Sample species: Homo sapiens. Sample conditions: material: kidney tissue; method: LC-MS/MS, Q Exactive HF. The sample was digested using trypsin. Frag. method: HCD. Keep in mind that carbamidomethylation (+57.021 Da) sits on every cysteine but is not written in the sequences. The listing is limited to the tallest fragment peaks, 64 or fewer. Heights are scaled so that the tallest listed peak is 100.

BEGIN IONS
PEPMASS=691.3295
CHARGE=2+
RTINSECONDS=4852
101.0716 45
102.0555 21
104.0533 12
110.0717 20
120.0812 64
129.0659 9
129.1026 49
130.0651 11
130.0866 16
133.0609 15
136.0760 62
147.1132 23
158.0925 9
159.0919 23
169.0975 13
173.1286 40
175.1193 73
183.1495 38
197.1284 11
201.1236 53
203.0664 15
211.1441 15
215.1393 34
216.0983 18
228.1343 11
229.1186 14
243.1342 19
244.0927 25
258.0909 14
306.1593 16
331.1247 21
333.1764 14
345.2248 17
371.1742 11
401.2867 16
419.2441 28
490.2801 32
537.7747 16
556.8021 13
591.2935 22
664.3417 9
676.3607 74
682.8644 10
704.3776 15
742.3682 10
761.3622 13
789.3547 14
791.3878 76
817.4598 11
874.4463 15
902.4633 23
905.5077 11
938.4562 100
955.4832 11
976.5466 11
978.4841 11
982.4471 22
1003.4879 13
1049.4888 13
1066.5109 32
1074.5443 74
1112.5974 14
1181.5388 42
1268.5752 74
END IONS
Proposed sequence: ISN(deam)QFDWALMR - very strong, 99%
Mods: deamidation on N3; Elemental formula: C62H92N16O18S; Monoisotopic mass: 1380.6496 Da; Mass error: -3.7 ppm; Explained intensity: 53%; Measured neutral mass: 1380.644 Da; Residues the ladder does not order: none
Explained peaks: 175.1193 y1 +R; 306.1593 y2 +M; 419.2441 y3 +L; 490.2801 y4 +A; 676.3607 y5 +W; 791.3878 y6 +D; 938.4562 y7 +F; 1066.5109 y8 +Q; 1181.5388 y9 +N(deam); 1268.5752 y10 +S; 201.1236 b2 +IS; 158.0925 y1-NH3; 1049.4888 y8-NH3; 173.1286 a2; 203.0664 internal SN(deam); 216.0983 internal N(deam)Q-CO; 244.0927 internal N(deam)Q; 331.1247 internal SN(deam)Q; 101.0716 Imm-Q; 104.0533 Imm-M; 120.0812 Imm-F; 159.0919 Imm-W